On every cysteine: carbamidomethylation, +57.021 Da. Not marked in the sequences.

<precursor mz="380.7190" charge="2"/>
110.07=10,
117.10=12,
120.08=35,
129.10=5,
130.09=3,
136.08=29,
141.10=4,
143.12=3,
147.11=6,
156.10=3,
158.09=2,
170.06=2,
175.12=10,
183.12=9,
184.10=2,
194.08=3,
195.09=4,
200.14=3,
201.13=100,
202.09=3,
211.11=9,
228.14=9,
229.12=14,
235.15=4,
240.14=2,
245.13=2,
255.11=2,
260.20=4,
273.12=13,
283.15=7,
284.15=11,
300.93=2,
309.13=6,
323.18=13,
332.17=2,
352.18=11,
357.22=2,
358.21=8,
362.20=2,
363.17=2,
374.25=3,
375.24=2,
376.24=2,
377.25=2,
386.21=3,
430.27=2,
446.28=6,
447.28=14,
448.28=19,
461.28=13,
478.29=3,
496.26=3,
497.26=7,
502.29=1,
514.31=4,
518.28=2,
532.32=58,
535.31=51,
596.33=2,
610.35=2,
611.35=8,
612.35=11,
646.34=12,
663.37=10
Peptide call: DLASNIK
Confidence: 95%
Formula: C32H57N9O12; Calculated monoisotopic mass: 759.4127 Da; Precursor neutral mass: 759.423 Da; Order not shown by the fragments: D1-L2
Fragment annotation:
a2 201.13
y5 532.32
b2 229.12
y4 461.28
int ASN 273.12
b2-18 211.11
y1 147.11
y1-18 129.10
y2 260.20
y5-18 514.31
int LASN 386.21
y3 374.25
y1-17 130.09
int ASN-18 255.11

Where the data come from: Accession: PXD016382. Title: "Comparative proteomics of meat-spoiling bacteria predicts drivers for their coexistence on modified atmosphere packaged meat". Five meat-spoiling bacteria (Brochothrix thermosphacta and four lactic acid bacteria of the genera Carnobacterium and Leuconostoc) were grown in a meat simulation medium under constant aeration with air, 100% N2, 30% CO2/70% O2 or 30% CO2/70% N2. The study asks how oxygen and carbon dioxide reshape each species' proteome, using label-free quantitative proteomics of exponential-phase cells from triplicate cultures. The sample: material: bacterial cells; medium: meat simulation medium; time: exponential growth phase. The proteins had been digested by trypsin. The instrument in this experiment was Q Exactive HF-X; ions were fragmented by HCD.